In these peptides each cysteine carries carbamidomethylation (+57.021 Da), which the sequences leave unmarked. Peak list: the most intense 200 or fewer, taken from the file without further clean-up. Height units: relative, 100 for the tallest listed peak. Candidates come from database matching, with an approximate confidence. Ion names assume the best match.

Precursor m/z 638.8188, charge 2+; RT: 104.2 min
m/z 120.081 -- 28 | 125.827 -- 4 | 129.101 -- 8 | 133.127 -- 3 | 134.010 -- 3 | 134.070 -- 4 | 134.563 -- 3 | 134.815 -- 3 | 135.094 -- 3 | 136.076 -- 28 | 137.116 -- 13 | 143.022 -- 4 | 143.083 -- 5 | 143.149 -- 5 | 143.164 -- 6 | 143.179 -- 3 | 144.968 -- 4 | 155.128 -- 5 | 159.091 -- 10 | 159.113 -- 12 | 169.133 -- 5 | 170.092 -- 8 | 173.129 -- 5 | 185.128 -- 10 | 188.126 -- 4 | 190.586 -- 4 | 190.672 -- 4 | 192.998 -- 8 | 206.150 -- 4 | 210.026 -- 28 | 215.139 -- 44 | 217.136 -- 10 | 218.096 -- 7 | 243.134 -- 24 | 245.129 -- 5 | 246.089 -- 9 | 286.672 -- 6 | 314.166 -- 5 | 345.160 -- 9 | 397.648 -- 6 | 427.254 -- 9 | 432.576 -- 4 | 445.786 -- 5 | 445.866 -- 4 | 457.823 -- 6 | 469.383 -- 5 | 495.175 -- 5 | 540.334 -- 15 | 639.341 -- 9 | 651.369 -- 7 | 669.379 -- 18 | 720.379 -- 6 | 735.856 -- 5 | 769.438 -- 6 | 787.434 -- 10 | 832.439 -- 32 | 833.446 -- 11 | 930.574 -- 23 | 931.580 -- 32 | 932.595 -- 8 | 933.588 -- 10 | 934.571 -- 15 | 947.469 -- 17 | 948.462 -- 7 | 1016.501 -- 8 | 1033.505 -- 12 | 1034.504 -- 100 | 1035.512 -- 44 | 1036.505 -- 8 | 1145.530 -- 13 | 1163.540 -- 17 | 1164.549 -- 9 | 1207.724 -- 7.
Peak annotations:
y8	1034.504
a2	215.139
y8 iso1	1035.512
y6	832.439
imm Y	136.076
b2	243.134
y5	669.379
y9	1163.540
y7	947.469
y4	540.334
y9-H2O	1145.530
y6 iso1	833.446
y1	185.128
y3	427.254
y9 iso1	1164.549
y8-H2O	1016.501
y5-H2O	651.369
y2	314.166
Hits:
1) LESDYEILER[Label:13C(6)15N(4)] (confidence 0.99)
PTMs: a heavy SILAC label on R10
Calculated mass: 1275.6222 Da
Intensity explained: 48%
Backbone bonds with an ion: 9 of 9
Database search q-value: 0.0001
From protein: Isoleucine--tRNA ligase, cytoplasmic (IARS1, P41252)
Species: Homo sapiens
Neutral mass: 1275.623 Da

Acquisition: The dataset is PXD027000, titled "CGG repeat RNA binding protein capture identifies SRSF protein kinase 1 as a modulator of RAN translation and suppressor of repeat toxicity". organism=Homo sapiens. Recorded for this sample: strain: HEK293T; material: cells; extract: FLAG pull-down of PP7-tagged RNA. Digestion enzyme: trypsin. MS instrument: Orbitrap Fusion | fragmentation: HCD.